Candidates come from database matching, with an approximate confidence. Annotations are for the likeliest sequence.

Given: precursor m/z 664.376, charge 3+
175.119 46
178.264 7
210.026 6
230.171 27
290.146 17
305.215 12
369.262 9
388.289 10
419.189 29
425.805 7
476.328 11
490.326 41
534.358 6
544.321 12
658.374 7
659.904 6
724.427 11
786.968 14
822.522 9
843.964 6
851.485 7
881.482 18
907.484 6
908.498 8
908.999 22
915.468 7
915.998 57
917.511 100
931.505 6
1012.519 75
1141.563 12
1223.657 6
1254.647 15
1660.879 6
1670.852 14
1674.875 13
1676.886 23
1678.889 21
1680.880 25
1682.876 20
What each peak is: y1+ +R 175.119 | y2+ +D 290.146 | y3+ +E 419.189 | y8+ 1223.657 | b2+ +(tmtpro)-KT 534.358 | b9++ 786.968 | b10++ +E 851.485 | b11++ +D 908.999 | prec-H2O+++ 658.374 | intact tag 305.215
Peptide: (tmtpro)-KTSFGSLK(tmtpro)DEDR - likely, 65%; K(tmtpro)TSFGSLK(tmtpro)DEDR - unlikely, 10%
Same sequence; the site is what is uncertain.
Observed mass: 1990.106 Da

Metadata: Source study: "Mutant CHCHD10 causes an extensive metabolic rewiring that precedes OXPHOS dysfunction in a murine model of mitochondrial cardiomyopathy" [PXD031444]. This one is from Mus musculus. Recorded for this sample: material: heart. Peptides were generated by digestion with trypsin. MS2 spectra: HCD, acquired on Orbitrap Fusion Lumos.